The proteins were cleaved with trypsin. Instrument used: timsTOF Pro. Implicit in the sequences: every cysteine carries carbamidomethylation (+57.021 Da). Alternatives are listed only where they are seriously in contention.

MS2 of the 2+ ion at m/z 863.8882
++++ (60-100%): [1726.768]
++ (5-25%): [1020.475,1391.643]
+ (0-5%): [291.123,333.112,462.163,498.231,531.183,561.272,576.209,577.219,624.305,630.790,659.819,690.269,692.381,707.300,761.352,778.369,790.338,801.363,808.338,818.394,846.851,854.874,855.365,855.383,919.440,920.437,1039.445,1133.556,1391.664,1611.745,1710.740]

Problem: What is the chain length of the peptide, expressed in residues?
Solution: It contains 16 residues.

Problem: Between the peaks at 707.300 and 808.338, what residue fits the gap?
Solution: The gap is 101.038, which matches threonine (T), residue mass 101.048.

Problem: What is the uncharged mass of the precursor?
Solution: Using (m/z − 1.00728) × 2, the mass is 1725.762 Da.

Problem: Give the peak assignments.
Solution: y4 = 561.272; y6 +AE = 761.352; y7 +G = 818.394; y8 +T = 919.440; y9 +T = 1020.475; y10 +L = 1133.556; y11(2+) +N = 624.305; y13 +GS = 1391.664; y15 +GY = 1611.745; b7 = 707.300; b8 +T = 808.338; y7-NH3 = 801.363; b5-H2O = 462.163; b6-H2O = 576.209; b7-NH3 = 690.269; b8-H2O = 790.338; precursor-H2O(2+) = 854.874; precursor-NH3(2+) = 855.365; precursor = 1726.768; precursor-H2O(2+)+i = 855.383

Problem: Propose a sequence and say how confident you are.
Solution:
1. DGYGSNLTTGAEHYNK 99%

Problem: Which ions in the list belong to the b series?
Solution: b7 and b8.